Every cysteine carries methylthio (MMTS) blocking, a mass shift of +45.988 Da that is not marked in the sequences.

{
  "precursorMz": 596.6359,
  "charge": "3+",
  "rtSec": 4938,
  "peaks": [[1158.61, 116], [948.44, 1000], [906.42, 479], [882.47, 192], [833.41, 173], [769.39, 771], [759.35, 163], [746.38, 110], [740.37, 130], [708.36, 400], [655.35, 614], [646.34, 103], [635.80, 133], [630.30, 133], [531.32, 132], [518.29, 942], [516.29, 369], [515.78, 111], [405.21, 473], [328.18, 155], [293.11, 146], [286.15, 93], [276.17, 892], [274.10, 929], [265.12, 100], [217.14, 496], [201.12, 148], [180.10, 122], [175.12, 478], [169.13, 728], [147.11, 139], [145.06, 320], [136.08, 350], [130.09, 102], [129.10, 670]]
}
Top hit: SGEVKEEFLNHIETR
Confidence in the match: almost certain, 99%
PTMs: none
Theoretical neutral mass: 1786.8850 Da
Precursor error: +0.5 ppm
Intensity explained: 57%
Bond coverage: 12 of 14
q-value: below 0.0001
Taxon: Saccharomyces cerevisiae
Stretches of unproven order: S1-G2, K5-E6
Annotation: b2 = 145.06; y1 = 175.12; b3 = 274.10; y2 = 276.17; y5²⁺ = 328.18; y3 = 405.21; y4 = 518.29; b6 = 630.30; b11²⁺ = 635.80; y5 = 655.35; y11²⁺ = 708.36; b7 = 759.35; y6 = 769.39; y7 = 882.47; b8 = 906.42

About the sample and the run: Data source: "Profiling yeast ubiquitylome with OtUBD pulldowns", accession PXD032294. Sample organism: Saccharomyces cerevisiae. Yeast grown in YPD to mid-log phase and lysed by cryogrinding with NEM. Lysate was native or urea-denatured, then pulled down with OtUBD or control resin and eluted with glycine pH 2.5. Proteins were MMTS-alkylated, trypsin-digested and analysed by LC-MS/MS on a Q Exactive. The digestion used trypsin. Mass spectrometer: Q Exactive.